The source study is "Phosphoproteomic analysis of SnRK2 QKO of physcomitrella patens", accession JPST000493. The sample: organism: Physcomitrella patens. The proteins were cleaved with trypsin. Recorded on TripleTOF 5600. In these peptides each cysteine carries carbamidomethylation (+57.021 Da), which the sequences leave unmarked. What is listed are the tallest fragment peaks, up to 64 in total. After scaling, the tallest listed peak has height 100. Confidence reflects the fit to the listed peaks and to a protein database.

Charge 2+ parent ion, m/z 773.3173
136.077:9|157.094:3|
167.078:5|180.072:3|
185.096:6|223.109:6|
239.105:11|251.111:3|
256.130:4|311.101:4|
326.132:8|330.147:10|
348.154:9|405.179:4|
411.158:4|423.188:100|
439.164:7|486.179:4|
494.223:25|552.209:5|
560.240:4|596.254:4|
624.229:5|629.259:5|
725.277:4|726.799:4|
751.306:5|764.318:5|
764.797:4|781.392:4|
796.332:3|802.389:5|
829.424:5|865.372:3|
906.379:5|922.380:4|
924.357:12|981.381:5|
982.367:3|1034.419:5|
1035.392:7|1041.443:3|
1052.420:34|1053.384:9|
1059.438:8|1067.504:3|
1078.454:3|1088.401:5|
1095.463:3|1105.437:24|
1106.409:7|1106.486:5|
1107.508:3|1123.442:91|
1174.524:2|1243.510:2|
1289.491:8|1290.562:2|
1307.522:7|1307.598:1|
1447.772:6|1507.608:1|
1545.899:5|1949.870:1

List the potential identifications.
  M(+15.99)YQGGAGGGEGAAPSYG (prob. 99%)

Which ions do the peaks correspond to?
136.077  Imm-Y
239.105  y2
256.130  internal APS
311.101  b2
326.132  y3
330.147  internal PSY-H2O
348.154  internal PSY
405.179  y4-H2O
423.188  y4
439.164  b3
494.223  y5
764.318  precursor-H2O++
764.797  precursor-NH3++
865.372  y10
922.380  y11
924.357  b10
981.381  b11
1034.419  b12-H2O
1035.392  b12-NH3
1052.420  b12
1105.437  b13-H2O
1106.409  b13-NH3
1123.442  b13
1307.522  b15

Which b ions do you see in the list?
b2, b3, b10, b11, b12, b13 and b15.